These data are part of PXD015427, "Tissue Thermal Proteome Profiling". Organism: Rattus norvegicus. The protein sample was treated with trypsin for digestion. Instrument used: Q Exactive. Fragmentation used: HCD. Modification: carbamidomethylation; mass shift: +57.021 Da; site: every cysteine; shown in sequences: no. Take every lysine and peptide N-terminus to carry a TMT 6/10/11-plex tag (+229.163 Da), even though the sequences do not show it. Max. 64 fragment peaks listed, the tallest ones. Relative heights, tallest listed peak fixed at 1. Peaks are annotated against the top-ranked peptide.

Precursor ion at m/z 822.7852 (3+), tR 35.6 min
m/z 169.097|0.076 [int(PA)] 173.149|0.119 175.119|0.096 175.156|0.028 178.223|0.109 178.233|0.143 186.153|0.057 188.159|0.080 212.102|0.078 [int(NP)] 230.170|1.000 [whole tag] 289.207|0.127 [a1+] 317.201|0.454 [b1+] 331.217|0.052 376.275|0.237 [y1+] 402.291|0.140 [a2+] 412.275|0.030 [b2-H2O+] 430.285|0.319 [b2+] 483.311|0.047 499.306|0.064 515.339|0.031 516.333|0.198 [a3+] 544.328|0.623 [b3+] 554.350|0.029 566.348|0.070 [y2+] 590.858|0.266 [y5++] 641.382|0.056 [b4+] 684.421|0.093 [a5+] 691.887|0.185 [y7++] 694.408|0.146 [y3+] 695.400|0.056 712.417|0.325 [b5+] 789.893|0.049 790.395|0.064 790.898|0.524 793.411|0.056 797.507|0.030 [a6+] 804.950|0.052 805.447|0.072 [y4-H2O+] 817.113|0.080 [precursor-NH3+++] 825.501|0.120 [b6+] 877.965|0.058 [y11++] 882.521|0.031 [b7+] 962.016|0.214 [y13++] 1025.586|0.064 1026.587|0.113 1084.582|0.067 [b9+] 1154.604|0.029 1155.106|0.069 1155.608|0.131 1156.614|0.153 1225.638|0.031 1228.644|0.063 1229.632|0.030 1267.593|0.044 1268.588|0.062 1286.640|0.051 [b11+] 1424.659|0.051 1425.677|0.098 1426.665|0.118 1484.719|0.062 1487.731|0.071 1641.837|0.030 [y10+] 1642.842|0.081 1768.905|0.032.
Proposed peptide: SLNPAIGSDSDKEQW[Trp->Kynurenin]K (very likely, 90%)
Formula: C99[13C]12H179N24[15N]3O35
Precursor error: -1.3 ppm
Share of listed intensity explained: 64%
Cleavages seen: 12 of 15
Protein match: L-lactate dehydrogenase C chain (Ldhc, P19629)
Position in protein: 213-228